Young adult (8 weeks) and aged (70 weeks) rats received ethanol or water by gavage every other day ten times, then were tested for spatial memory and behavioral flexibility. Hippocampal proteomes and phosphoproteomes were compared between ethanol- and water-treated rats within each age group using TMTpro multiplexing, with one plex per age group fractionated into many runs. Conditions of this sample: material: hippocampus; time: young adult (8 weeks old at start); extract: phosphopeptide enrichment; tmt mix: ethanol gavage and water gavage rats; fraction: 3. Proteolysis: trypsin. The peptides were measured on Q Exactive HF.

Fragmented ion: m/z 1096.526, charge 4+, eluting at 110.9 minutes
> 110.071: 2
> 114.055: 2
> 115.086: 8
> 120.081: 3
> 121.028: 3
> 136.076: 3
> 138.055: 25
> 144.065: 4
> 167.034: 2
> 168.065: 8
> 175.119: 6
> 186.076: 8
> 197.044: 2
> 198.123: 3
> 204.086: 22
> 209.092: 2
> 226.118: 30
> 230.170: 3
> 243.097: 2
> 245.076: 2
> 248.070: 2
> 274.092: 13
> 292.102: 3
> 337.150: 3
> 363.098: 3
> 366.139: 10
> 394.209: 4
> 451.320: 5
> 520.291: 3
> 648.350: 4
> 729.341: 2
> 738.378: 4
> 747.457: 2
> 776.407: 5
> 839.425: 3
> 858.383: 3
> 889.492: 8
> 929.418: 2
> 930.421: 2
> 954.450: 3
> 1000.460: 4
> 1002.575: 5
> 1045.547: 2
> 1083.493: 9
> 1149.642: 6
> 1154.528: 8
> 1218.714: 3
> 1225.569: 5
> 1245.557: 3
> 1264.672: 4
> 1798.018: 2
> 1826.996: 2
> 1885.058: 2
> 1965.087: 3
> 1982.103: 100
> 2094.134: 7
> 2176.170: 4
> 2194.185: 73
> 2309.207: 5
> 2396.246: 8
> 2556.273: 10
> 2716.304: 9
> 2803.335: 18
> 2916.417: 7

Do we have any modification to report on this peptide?
Yes, report acetylation on the N-terminus, carbamidomethylation on C18, carbamidomethylation on C19 and a TMTpro tag on K27.

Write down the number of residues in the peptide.
37 amino acid residues.

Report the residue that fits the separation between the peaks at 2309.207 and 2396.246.
The peaks are 87.039 apart, matching serine (S) with residue mass 87.032.

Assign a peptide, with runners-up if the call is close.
{"[Acetyl]-AEPQPASSGLTDEAALSC[Carbamidomethyl]C[Carbamidomethyl]SDPDPSTK[TMTpro]DFLLQQTMLR": "almost certain"}

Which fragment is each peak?
b1: 114.06
immonium F: 120.08
y1: 175.12
internal-PQ-CO: 198.12
internal-PQ: 226.12
b2: 243.10
internal-DE: 245.08
internal-SC[Carbamidomethyl]: 248.07
internal-C[Carbamidomethyl]SD: 363.10
internal-PQPA: 394.21
y4: 520.29
y5: 648.35
y6: 776.41
y7: 889.49
y8: 1002.58
y9: 1149.64
y10: 1264.67
y12: 1798.02
y13: 1885.06
y14-NH3: 1965.09
y14: 1982.10
y16-H2O: 2176.17
y16: 2194.19
y17: 2309.21
y18: 2396.25
y19: 2556.27
y20: 2716.30
y21: 2803.34
y22: 2916.42